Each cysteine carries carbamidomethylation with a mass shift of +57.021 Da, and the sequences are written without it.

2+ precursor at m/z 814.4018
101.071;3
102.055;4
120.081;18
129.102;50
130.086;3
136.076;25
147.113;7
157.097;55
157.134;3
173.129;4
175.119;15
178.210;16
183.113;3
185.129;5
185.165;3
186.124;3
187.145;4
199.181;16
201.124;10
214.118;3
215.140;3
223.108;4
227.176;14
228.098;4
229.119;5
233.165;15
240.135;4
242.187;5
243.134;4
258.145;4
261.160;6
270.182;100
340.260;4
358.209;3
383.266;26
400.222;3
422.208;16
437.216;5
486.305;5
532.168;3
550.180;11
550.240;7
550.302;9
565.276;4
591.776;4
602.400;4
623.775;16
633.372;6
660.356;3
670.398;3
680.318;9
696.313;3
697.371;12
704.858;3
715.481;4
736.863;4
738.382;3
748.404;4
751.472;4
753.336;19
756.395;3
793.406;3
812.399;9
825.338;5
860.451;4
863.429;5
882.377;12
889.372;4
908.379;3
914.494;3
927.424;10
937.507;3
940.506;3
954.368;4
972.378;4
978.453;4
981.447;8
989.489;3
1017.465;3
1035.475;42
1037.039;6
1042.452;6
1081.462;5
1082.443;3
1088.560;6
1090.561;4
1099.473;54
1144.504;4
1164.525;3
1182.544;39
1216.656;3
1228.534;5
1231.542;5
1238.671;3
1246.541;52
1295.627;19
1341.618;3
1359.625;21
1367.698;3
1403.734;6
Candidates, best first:
- [Acetyl]-IILFGDDDFKM[Oxidation]QK, 90%
Elemental formula: C74H114N16O23S; Calculated monoisotopic mass: 1626.7963 Da; Mass error: -4.5 ppm; Explained intensity: 46%; Bonds covered: 11 of 12; Stretches of unproven order: M11-Q12
Ions assigned: {"101.071": "imm(Q)", "120.081": "imm(F)", "129.102": "y1-H2O+", "130.086": "y1-NH3+", "147.113": "y1+", "258.145": "y2-NH3+", "358.209": "y3-CH4SO+", "422.208": "y3+", "486.305": "y4-CH4SO+", "550.240": "y9++", "550.302": "y4+", "591.776": "y10-CH4SO++", "623.775": "y10++", "633.372": "y5-CH4SO+", "680.318": "y11++", "697.371": "y5+", "704.858": "y12-CH4SO++", "736.863": "y12++", "748.404": "y6-CH4SO+", "812.399": "y6+", "863.429": "y7-CH4SO+", "927.424": "y7+", "978.453": "y8-CH4SO+", "1035.475": "y9-CH4SO+", "1042.452": "y8+", "1081.462": "y9-H2O+", "1082.443": "y9-NH3+", "1099.473": "y9+", "1182.544": "y10-CH4SO+", "1228.534": "y10-H2O+", "1246.541": "y10+", "1295.627": "y11-CH4SO+", "1341.618": "y11-H2O+", "1359.625": "y11+"}

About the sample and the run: The sample is from Borreliella burgdorferi. Experimental condition: run type: fraction series; strain: B31-5A4; extract: total proteome, high pH reversed-phase fractionation; fraction: fraction 2.